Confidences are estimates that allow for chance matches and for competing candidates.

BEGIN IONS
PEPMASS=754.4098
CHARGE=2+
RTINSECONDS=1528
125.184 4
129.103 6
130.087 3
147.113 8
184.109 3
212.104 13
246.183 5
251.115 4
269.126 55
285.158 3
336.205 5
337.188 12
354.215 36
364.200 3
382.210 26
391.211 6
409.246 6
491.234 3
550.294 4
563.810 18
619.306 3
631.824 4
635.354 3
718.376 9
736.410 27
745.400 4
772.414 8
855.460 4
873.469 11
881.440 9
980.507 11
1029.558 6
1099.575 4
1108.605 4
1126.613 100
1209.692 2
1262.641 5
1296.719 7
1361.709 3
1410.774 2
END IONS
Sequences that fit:
1. PNGLPGVHPMVYVK	99%
Molecular formula: C70H110N18O17S
Monoisotopic mass: 1506.8017 Da
Mass error: +2.2 ppm
Backbone bonds with an ion: 10 of 13
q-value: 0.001
Protein match: Heme-binding protein A (DEACI_2838, A0A8S0Y3K4)
Location: 391-404
Precursor neutral mass: 1506.805 Da
Residues the ladder does not order: G6-V7, P9-V11
Assignments:
| m/z | ion |
|---|---|
| 129.103 | y1-H2O |
| 130.087 | y1-NH3 |
| 147.113 | y1 |
| 184.109 | a2 |
| 212.104 | b2 |
| 246.183 | y2 |
| 251.115 | b3-H2O |
| 269.126 | b3 |
| 285.158 | int. NGL |
| 354.215 | a4 |
| 364.200 | b4-H2O |
| 382.210 | b4 |
| 391.211 | int. PGVH |
| 409.246 | y3 |
| 491.234 | int. PMVY |
| 550.294 | b11^2+ |
| 563.810 | y10^2+ |
| 619.306 | int. PGVHPM |
| 631.824 | b12^2+ |
| 635.354 | b7 |
| 736.410 | y6 |
| 745.400 | parent-H2O^2+ |
| 772.414 | b8 |
| 873.469 | y7 |
| 1029.558 | y9 |
| 1099.575 | b11 |
| 1126.613 | y10 |
| 1262.641 | b12 |
| 1296.719 | y12 |
| 1361.709 | b13 |
| 1410.774 | y13 |

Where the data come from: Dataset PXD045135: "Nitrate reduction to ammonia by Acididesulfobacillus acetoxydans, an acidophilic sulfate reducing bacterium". Source organism: Acididesulfobacillus acetoxydans. Conditions of this sample: strain: DSM 29876; material: cells; medium: anoxic basal medium with glycerol and yeast extract; time: mid-exponential phase; treatment: nitrate as electron acceptor (20 mM nitrate). Digestion enzyme: trypsin. Fragment spectra were generated by HCD and measured on Orbitrap Exploris 480.